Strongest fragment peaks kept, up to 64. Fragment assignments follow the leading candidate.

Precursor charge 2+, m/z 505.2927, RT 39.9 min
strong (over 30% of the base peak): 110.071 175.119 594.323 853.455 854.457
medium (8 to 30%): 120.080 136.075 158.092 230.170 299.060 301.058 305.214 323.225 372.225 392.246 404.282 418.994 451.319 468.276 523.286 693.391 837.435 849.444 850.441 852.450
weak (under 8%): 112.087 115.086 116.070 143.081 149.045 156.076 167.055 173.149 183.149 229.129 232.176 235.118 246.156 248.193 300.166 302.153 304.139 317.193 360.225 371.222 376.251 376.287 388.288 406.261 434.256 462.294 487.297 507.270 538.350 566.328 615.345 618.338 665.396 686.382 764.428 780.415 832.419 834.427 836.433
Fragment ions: 112.087 -> imm. R-NH3, 158.092 -> y1-NH3+, 175.119 -> y1+, 229.129 -> y2-NH3+, 246.156 -> y2+, 300.166 -> y3-NH3+, 305.214 -> cleaved tag, 317.193 -> y3+, 487.297 -> y5+, 523.286 -> b2+, 566.328 -> a3+, 594.323 -> b3+, 665.396 -> a4+, 693.391 -> b4+, 764.428 -> b5+
Likeliest peptide: [TMTpro]-M[Oxidation]AAVAAR (prob. 95%)
Modifications: a TMTpro tag on the N-terminus and oxidation on M1
Theoretical neutral mass: 1008.5711 Da
Mass error: -0.2 ppm
Backbone bonds with an ion: 5 of 6
From protein: 2-oxoisovalerate dehydrogenase subunit beta, mitochondrial (Bckdhb, Q6P3A8)
Protein's organism: Mus musculus
Measured neutral mass: 1008.571 Da
Stretches of unproven order: M1-A2

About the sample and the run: Taxon: Mus musculus. Proteins were subjected to digestion with trypsin. Mass spectrometer: Orbitrap Fusion Lumos.